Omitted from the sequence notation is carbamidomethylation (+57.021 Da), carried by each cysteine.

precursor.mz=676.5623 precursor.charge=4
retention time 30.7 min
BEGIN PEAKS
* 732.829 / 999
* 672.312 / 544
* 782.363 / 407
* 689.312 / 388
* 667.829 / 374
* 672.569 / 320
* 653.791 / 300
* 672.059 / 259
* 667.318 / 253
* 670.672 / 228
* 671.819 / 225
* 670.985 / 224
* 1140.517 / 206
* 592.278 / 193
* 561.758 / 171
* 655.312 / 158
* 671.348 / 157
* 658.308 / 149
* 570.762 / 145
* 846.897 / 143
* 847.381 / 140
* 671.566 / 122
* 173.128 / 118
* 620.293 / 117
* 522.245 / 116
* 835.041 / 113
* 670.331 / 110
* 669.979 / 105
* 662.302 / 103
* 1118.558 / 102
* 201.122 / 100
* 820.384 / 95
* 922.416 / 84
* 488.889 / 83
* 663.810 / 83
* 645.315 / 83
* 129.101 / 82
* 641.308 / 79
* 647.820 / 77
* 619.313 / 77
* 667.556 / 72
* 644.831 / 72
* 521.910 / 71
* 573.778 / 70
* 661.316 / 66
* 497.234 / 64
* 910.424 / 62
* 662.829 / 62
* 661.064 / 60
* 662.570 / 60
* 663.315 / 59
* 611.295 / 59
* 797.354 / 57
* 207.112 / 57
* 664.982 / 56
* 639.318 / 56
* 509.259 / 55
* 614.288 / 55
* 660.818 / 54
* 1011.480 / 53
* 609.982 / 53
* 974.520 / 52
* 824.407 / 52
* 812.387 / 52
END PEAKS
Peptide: SLLTHGEDGTEVSACEDLDGASQRR
Estimated probability: 0.90
Also possible: nothing close
Molecular formula: C107H175N35O45S
Monoisotopic mass: 2702.2202 Da
Precursor error: -0.0 ppm
Share of listed intensity explained: 54%
Bonds covered: 10 of 24
Fragment annotation: {"a2": 173.13, "b2": 201.12, "y13(3+)": 488.89, "b10-18(2+)": 497.23, "y9(2+)": 509.26, "y14(3+)": 521.91, "y14(3+) iso1": 522.25, "b11-18(2+)": 561.76, "b11(2+)": 570.76, "y10(2+)": 573.78, "b12-18(2+)": 611.30, "b12(2+)": 620.29, "y11(2+)": 653.79, "b13(2+)": 663.81, "precursor-18(4+)": 672.06, "precursor-17(4+)": 672.31, "precursor-17(4+) iso1": 672.57, "y12(2+)": 689.31, "y13(2+)": 732.83, "y14(2+)": 782.36, "y22(3+)": 797.35, "y23(3+)": 835.04, "b9": 910.42, "b10": 1011.48, "b11": 1140.52}

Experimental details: Fragmentation method: HCD. The sample consists of synthetic peptides.